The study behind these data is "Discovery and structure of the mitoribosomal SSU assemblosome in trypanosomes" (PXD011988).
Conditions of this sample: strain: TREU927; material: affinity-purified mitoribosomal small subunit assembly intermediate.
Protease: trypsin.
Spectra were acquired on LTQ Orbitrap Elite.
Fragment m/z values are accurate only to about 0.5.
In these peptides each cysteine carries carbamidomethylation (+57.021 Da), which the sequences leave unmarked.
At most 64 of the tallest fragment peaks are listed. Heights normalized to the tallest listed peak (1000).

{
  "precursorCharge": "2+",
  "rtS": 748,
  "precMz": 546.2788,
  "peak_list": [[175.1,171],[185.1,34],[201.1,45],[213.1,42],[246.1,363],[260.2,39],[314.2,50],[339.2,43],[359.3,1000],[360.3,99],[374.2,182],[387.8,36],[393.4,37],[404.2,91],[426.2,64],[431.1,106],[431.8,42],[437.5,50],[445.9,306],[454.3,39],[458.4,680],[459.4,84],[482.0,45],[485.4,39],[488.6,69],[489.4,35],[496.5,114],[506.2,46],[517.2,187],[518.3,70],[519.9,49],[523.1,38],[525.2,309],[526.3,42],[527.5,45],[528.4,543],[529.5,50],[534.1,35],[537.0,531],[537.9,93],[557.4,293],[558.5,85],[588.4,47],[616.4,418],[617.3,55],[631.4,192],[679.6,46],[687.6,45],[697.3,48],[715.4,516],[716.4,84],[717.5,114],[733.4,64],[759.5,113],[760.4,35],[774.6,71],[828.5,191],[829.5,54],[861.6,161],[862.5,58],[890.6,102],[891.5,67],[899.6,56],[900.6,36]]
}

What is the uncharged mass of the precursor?
1090.543 Da = 2 × (m/z − 1.00728).

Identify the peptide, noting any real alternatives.
ETSGCVVLAR
Assignment confidence: 99%

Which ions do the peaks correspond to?
175.1 is y1, 213.1 is b2-H2O, 246.1 is y2, 359.3 is y3, 360.3 is y3 M+1, 387.8 is y7^2, 458.4 is y4, 459.4 is y4 M+1, 517.2 is b5-H2O, 518.3 is b5-H2O M+1, 537.0 is precursor-H2O^2, 557.4 is y5, 558.5 is y5 M+1, 616.4 is b6-H2O, 617.3 is b6-H2O M+1, 715.4 is b7-H2O, 716.4 is b7-H2O M+1, 717.5 is y6, 733.4 is b7, 774.6 is y7, 828.5 is b8-H2O, 829.5 is b8-H2O M+1, 861.6 is y8, 862.5 is y8 M+1, 899.6 is b9-H2O, 900.6 is b9-H2O M+1

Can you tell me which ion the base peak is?
mz=359.3; ion=y3; description=the last 3 residues (LAR), charge 1+

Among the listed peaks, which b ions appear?
b7.

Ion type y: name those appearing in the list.
y1, y2, y3, y4, y5, y6, y7 and y8.